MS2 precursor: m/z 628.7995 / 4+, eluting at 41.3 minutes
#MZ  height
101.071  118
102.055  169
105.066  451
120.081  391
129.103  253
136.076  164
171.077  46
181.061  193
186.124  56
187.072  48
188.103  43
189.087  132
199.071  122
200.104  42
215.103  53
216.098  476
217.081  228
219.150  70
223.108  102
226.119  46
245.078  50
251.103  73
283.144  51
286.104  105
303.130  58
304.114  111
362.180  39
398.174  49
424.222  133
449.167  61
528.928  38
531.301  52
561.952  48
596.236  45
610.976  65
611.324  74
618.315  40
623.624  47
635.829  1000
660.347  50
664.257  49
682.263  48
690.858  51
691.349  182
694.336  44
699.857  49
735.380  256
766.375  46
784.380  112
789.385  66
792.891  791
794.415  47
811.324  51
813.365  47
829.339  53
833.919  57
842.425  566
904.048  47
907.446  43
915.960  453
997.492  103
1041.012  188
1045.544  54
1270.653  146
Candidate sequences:
  SQSESYFVDAQPQQKEEGNKGR, probability 0.99
Formula: C105H162N32O40
Bond coverage: 14 of 21
Peak assignments: Imm-Q (101.071) | Imm-E (102.055) | Imm-F (120.081) | Imm-Y (136.076) | KG internal (186.124) | DA internal (187.072) | a2 (188.103) | SE-CO internal (189.087) | b2-NH3 (199.071) | AQ internal (200.104) | VD internal (215.103) | b2 (216.098) | SE internal (217.081) | SY-CO internal (223.108) | QP internal (226.119) | SY internal (251.103) | b3-NH3 (286.104) | b3 (303.130) | SES internal (304.114) | SYF internal (398.174) | y11+++ (424.222) | y14+++ (528.928) | y5 (531.301) | y15+++ (561.952) | y16+++ (610.976) | y11++ (635.829) | y6 (660.347) | b6-H2O (664.257) | b6 (682.263) | y12-H2O++ (690.858) | y12-NH3++ (691.349) | y18+++ (694.336) | y12++ (699.857) | y13++ (735.380) | y14-NH3++ (784.380) | y7 (789.385) | y14++ (792.891) | b7-H2O (811.324) | b7 (829.339) | y15-NH3++ (833.919) | y15++ (842.425) | y16-NH3++ (907.446) | y16++ (915.960) | y17++ (997.492) | y18++ (1041.012) | y9 (1045.544) | y11 (1270.653)

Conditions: Bead-beating lysis in 5% SDS, S-Trap digestion with trypsin, 1 µg peptides on 75 cm PepMap C18 nanoLC, 140 min gradient, Orbitrap Exploris 480 DDA top-15. Sample details: material: tempeh; extract: SDS lysate, S-Trap tryptic peptides. Digestion was done with trypsin. Tandem mass spectra were obtained on Orbitrap Exploris 480 by means of HCD fragmentation.